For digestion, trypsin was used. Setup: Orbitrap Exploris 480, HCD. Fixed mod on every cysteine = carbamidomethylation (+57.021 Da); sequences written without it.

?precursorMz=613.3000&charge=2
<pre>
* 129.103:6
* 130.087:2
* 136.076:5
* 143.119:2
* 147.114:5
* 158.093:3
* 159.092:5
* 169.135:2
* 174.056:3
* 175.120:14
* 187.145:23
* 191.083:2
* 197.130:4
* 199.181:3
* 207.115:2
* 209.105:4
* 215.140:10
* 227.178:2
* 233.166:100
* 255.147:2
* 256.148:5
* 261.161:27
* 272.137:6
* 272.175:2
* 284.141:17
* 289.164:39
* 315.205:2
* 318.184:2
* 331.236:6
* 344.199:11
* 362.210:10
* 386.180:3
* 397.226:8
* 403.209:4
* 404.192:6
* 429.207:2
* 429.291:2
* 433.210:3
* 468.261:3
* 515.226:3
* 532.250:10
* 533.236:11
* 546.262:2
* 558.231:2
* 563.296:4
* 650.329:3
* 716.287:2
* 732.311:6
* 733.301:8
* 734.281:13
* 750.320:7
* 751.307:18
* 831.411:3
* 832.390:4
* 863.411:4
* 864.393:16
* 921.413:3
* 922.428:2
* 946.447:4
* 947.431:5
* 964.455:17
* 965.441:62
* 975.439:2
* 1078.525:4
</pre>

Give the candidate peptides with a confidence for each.
1. FITLW(diox)EDNR	0.90

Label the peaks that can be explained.
mz,ion
175.120,y1
289.164,y2
404.192,y3
533.236,y4
751.307,y5
864.393,y6
965.441,y7
1078.525,y8
261.161,b2
362.210,b3
158.093,y1-NH3
272.137,y2-NH3
386.180,y3-H2O
515.226,y4-H2O
733.301,y5-H2O
734.281,y5-NH3
947.431,y7-H2O
344.199,b3-H2O
233.166,a2
187.145,internal-IT-CO
197.130,internal-IT-H2O
215.140,internal-IT
433.210,internal-TLW(diox)
159.092,immonium W

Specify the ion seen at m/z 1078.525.
Identity of m/z 1078.525: y8 - the last 8 residues (ITLWEDNR), charge 1+.

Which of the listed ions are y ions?
y1, y2, y3, y4, y5, y6, y7 and y8.

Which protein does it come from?
Uncharacterized protein (A0A8R1WFA7), residues 151 to 159.

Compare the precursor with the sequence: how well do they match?
The expected m/z is 613.2960, making the error +6.5 ppm.